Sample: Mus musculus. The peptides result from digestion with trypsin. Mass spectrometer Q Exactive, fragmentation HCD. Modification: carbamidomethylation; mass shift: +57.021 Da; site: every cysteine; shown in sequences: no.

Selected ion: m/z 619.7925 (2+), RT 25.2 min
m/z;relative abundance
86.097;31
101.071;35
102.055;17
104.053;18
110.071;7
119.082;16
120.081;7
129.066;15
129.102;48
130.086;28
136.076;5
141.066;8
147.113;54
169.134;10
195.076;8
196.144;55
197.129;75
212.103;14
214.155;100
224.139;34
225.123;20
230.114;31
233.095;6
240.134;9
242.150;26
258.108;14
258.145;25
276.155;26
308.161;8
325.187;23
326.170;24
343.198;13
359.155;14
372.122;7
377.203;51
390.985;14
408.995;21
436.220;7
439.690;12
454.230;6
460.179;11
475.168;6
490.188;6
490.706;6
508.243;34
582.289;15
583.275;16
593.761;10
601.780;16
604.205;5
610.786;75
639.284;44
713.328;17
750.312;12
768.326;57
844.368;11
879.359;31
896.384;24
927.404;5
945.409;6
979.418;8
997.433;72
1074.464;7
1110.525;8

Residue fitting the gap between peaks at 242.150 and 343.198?
Between the peaks lies a gap of 101.048, matching threonine (T), for which the residue mass is 101.048.

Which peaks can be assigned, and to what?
{"y1": 147.11, "y2": 276.16, "y3": 377.20, "y4": 508.24, "y5": 639.28, "y6": 768.33, "y7": 896.38, "y8": 997.43, "y9": 1110.53, "b2": 242.15, "b3": 343.20, "y1-H2O": 129.10, "y1-NH3": 130.09, "y2-H2O": 258.15, "y6-H2O": 750.31, "y7-NH3": 879.36, "y7-H2O 2+": 439.69, "y8-H2O": 979.42, "y8-NH3 2+": 490.71, "b2-H2O": 224.14, "b2-NH3": 225.12, "b3-H2O": 325.19, "b3-NH3": 326.17, "b4-NH3": 454.23, "b5-H2O": 582.29, "b5-NH3": 583.28, "b6-H2O": 713.33, "b7-H2O": 844.37, "b8-H2O": 945.41, "b9-H2O": 1074.46, "a1": 101.07, "a2": 214.16, "parent-H2O 2+": 610.79, "internal TQ-H2O": 212.10, "internal TQ": 230.11, "internal MT": 233.10, "internal QE": 258.11, "internal TQE": 359.16, "Imm-L/I": 86.10, "Imm-E": 102.06, "Imm-M": 104.05}

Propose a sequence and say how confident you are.
QLTQEMMTEK
Assignment confidence: high

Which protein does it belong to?
Kinectin 1 (Ktn1, F8VQC7), residues 360 to 369.

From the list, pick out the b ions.
b2 and b3.